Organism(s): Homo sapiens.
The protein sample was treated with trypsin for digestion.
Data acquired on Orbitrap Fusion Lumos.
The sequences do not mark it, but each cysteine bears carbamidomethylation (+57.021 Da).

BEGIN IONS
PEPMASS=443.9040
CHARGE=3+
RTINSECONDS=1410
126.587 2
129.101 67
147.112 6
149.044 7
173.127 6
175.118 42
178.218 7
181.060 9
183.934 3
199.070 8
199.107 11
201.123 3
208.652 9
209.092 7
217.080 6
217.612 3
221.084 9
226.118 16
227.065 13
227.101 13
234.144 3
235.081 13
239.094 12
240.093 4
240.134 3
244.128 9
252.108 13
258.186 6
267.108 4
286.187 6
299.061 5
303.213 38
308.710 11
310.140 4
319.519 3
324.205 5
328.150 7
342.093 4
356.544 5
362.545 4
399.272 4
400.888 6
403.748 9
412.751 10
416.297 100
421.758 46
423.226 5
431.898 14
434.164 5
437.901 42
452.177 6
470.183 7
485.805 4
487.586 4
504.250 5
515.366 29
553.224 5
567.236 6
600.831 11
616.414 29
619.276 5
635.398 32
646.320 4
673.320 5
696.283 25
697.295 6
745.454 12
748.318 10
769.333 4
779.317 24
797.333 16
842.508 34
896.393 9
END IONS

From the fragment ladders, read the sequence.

The uncharged mass of the precursor at m/z 443.9040 (3+) is 1328.690 Da.

y ions read from the C-terminal end; the starting point is water plus a proton (19.018):
y1 175.118: +156.100 = R
y2 303.213: +128.095 = K
y3 416.297: +113.084 = L/I
y4 515.366: +99.069 = V
y5 616.414: +101.048 = T
y6 745.454: +129.040 = E
y7 842.508: +97.054 = P
From: last y ion; to: whole peptide (MH+); difference: 487.19 = residues left unassigned

Partial sequence: [gap 487.19]PETVLKR. Any L could be I.

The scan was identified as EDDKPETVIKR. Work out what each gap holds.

487.19 Da is EDDK, whose residues add up to 487.191.
Whole peptide: calculated 1328.694 Da, measured 1328.690.

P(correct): 0.99
Fragment assignments: 175.118 y(1), 303.213 y(2), 416.297 y(3), 208.652 y(3)^2+, 515.366 y(4), 258.186 y(4)^2+, 616.414 y(5), 308.710 y(5)^2+, 745.454 y(6), 842.508 y(7), 421.758 y(7)^2+, 485.805 y(8)^2+, 324.205 y(8)^3+, 362.545 y(9)^3+, 600.831 y(10)^2+, 400.888 y(10)^3+, 286.187 y(2)-NH3, 399.272 y(3)-NH3, 412.751 y(7)-H2O^2+, 227.065 b(2)-H2O, 342.093 b(3)-H2O, 470.183 b(4)-H2O, 567.236 b(5)-H2O, 696.283 b(6)-H2O, 797.333 b(7)-H2O, 896.393 b(8)-H2O, 217.080 a(2), 437.901 parent-H2O^3+, 173.127 internal TV-CO, 199.107 internal PE-CO, 201.123 internal TV, 209.092 internal PE-H2O, 227.101 internal PE, 244.128 internal DK, 310.140 internal PET-H2O, 328.150 internal PET